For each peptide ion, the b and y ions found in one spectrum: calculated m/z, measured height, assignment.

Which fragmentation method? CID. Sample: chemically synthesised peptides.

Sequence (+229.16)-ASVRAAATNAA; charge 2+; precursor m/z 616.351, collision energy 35
```text
301.207 | 50 "b1"
357.727 | 50 "b5(2+)"
388.239 | 40 "b2"
393.245 | 40 "b6(2+)"
428.764 | 60 "b7(2+)"
447.220 | 20 "y5"
479.288 | 70 "b8(2+)"
487.308 | 120 "b3"
536.309 | 1000 "b9(2+)"
571.828 | 590 "b10(2+)"
643.409 | 40 "b4"
714.446 | 20 "b5"
745.395 | 40 "y8"
785.483 | 40 "b6"
844.464 | 50 "y9"
856.520 | 60 "b7"
931.496 | 160 "y10"
957.568 | 50 "b8"
1071.611 | 50 "b9"
```

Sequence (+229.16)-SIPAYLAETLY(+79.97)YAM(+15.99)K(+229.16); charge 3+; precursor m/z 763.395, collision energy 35
```text
262.159 | 20 "y2(2+)"
317.202 | 40 "b1"
376.276 | 1000 "y1"
379.209 | 60 "y4(2+)"
430.286 | 230 "b2"
500.724 | 80 "y5(2+)"
523.311 | 750 "y2"
527.339 | 60 "b3"
557.266 | 120 "y6(2+)"
594.348 | 580 "y3"
598.376 | 290 "b4"
607.790 | 290 "y7(2+)"
672.311 | 510 "y8(2+)"
707.830 | 580 "y9(2+)"
757.412 | 180 "y4"
845.904 | 100 "y11(2+)"
874.524 | 580 "b6"
881.422 | 50 "y12(2+)"
929.949 | 60 "y13(2+)"
945.561 | 530 "b7"
986.491 | 60 "y14(2+)"
1000.441 | 990 "y5"
1074.603 | 470 "b8"
1113.525 | 200 "y6"
1175.651 | 240 "b9"
1214.573 | 70 "y7"
1288.735 | 80 "b10"
1343.616 | 20 "y8"
1414.653 | 10 "y9"
1531.765 | 50 "b11"
```

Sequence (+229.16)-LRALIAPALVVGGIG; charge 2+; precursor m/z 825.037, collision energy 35
```text
402.235 | 10 "y5"
482.829 | 20 "b7(2+)"
518.347 | 120 "b8(2+)"
574.889 | 470 "b9(2+)"
624.424 | 530 "b10(2+)"
673.958 | 270 "b11(2+)"
683.477 | 20 "b4"
702.469 | 360 "b12(2+)"
730.979 | 1000 "b13(2+)"
782.477 | 30 "y9"
787.521 | 480 "b14(2+)"
796.561 | 100 "b5"
853.514 | 20 "y10"
867.598 | 150 "b6"
1035.688 | 50 "b8"
1148.772 | 100 "b9"
1247.840 | 130 "b10"
1346.909 | 30 "b11"
1460.951 | 30 "b13"
```

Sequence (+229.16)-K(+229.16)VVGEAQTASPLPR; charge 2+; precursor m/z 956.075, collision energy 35
```text
272.172 | 23 "y2"
435.246 | 11 "y8(2+)"
482.309 | 216 "y4"
535.285 | 45 "y10(2+)"
569.341 | 205 "y5"
585.866 | 45 "b7(2+)"
587.428 | 830 "b1"
636.390 | 80 "b8(2+)"
640.378 | 148 "y6"
662.865 | 170 "y13(2+)"
671.908 | 170 "b9(2+)"
686.497 | 500 "b2"
715.424 | 318 "b10(2+)"
741.425 | 205 "y7"
763.951 | 102 "b11(2+)"
785.565 | 477 "b3"
820.493 | 205 "b12(2+)"
842.586 | 182 "b4"
869.019 | 148 "b13(2+)"
869.484 | 170 "y8"
940.521 | 886 "y9"
971.629 | 545 "b5"
1042.666 | 80 "b6"
1069.564 | 114 "y10"
1126.585 | 761 "y11"
1170.725 | 114 "b7"
1225.654 | 727 "y12"
1271.772 | 170 "b8"
1324.722 | 1000 "y13"
1342.809 | 307 "b9"
1429.842 | 443 "b10"
1526.894 | 68 "b11"
1639.978 | 352 "b12"
1737.031 | 114 "b13"
```

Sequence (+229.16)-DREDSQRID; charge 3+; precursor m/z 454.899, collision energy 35
```text
251.153 | 20 "b2(2+)"
315.674 | 30 "b3(2+)"
345.197 | 40 "b1"
367.177 | 20 "y6(2+)"
373.188 | 1000 "b4(2+)"
403.230 | 20 "y3"
416.704 | 290 "b5(2+)"
431.699 | 20 "y7(2+)"
480.733 | 30 "b6(2+)"
501.298 | 10 "b2"
509.749 | 70 "y8(2+)"
531.289 | 30 "y4"
558.783 | 30 "b7(2+)"
618.321 | 220 "y5"
733.348 | 10 "y6"
```

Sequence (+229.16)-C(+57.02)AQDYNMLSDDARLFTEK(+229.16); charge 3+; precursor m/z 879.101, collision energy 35
```text
376.276 | 210 "y1"
377.221 | 50 "y4(2+)"
390.201 | 40 "b1"
433.763 | 20 "y5(2+)"
461.238 | 30 "b2"
505.318 | 90 "y2"
511.813 | 30 "y6(2+)"
547.332 | 1000 "y7(2+)"
589.297 | 80 "b3"
604.845 | 190 "y8(2+)"
606.366 | 130 "y3"
662.359 | 50 "y9(2+)"
704.323 | 420 "b4"
753.434 | 140 "y4"
762.417 | 110 "y11(2+)"
827.937 | 160 "y12(2+)"
866.518 | 130 "y5"
867.387 | 150 "b5"
885.393 | 50 "b13(2+)"
941.935 | 30 "b14(2+)"
966.490 | 550 "y14(2+)"
981.430 | 120 "b6"
1015.469 | 50 "b15(2+)"
1022.620 | 50 "y6"
1024.004 | 70 "y15(2+)"
1065.993 | 40 "b16(2+)"
1088.033 | 50 "y16(2+)"
1093.657 | 70 "y7"
1112.470 | 90 "b7"
1123.552 | 170 "y17(2+)"
1130.514 | 80 "b17(2+)"
1208.684 | 40 "y8"
1225.554 | 80 "b8"
1312.586 | 30 "b9"
1323.711 | 10 "y9"
1410.743 | 10 "y10"
1427.613 | 140 "b10"
1542.640 | 190 "b11"
```

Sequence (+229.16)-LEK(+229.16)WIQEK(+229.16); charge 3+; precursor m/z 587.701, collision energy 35
```text
188.642 | 20 "y1(2+)"
343.254 | 120 "b1"
376.276 | 290 "y1"
415.281 | 260 "b3(2+)"
466.774 | 60 "y5(2+)"
472.297 | 350 "b2"
505.318 | 260 "y2"
508.321 | 580 "b4(2+)"
564.863 | 1000 "b5(2+)"
628.892 | 370 "b6(2+)"
633.377 | 570 "y3"
645.403 | 450 "y6(2+)"
693.413 | 370 "b7(2+)"
709.924 | 450 "y7(2+)"
746.461 | 250 "y4"
829.555 | 30 "b3"
932.540 | 150 "y5"
1015.634 | 30 "b4"
1128.718 | 40 "b5"
1256.777 | 20 "b6"
```

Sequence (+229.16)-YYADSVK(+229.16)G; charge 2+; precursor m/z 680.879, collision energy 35
```text
393.234 | 260 "b1"
433.297 | 180 "y2"
532.366 | 60 "y3"
556.297 | 190 "b2"
619.398 | 1000 "y4"
627.334 | 170 "b3"
643.363 | 460 "b7(2+)"
734.425 | 160 "y5"
742.361 | 960 "b4"
805.462 | 230 "y6"
829.393 | 80 "b5"
928.461 | 110 "b6"
968.525 | 370 "y7"
```